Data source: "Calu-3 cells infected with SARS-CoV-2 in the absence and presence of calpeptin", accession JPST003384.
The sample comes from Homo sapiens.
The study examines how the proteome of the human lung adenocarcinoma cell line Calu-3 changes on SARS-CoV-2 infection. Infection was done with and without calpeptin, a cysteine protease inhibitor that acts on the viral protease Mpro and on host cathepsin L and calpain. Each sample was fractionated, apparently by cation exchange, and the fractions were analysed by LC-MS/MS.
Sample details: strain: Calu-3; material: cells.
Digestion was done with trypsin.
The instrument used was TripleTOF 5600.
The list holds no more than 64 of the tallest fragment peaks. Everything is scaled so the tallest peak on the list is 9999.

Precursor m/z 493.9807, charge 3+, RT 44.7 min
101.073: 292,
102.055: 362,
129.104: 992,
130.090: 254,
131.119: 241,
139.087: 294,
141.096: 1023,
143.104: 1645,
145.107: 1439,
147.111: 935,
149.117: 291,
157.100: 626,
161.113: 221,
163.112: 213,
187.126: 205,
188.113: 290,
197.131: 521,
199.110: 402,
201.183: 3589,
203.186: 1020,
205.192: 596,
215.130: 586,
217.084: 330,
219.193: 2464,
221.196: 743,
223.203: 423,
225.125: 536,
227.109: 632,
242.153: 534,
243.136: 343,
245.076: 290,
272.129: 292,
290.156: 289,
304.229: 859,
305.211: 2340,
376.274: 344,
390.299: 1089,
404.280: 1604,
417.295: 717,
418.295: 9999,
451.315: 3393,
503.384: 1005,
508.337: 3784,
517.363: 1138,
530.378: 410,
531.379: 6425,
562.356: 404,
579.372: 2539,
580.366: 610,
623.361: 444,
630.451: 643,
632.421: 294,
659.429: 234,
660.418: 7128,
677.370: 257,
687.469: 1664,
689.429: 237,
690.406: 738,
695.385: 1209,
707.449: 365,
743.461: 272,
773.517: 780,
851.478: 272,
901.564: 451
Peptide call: [iTRAQ8plex]-LIELQAGK[iTRAQ8plex] 99%
PTMs: an iTRAQ 8-plex tag on the N-terminus and an iTRAQ 8-plex tag on K8
Chemical formula: C53[13C]14H118N16[15N]2O18
Calculated mass: 1478.9282 Da
Explained intensity: 55%
Bonds covered: 7 of 7
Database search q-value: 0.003
Protein's organism: Homo sapiens
Measured neutral mass: 1478.920 Da
Order not shown by the fragments: none
Ion assignments: 418.295 -> b1, 660.418 -> b3, 531.379 -> b2, 508.337 -> y2, 451.315 -> y1, 579.372 -> y3, 305.211 -> tag ion, 390.299 -> a1, 503.384 -> a2, 773.517 -> b4, 690.406 -> y4-NH3, 901.564 -> b5, 562.356 -> y3-NH3, 102.055 -> imm. E, 632.421 -> a3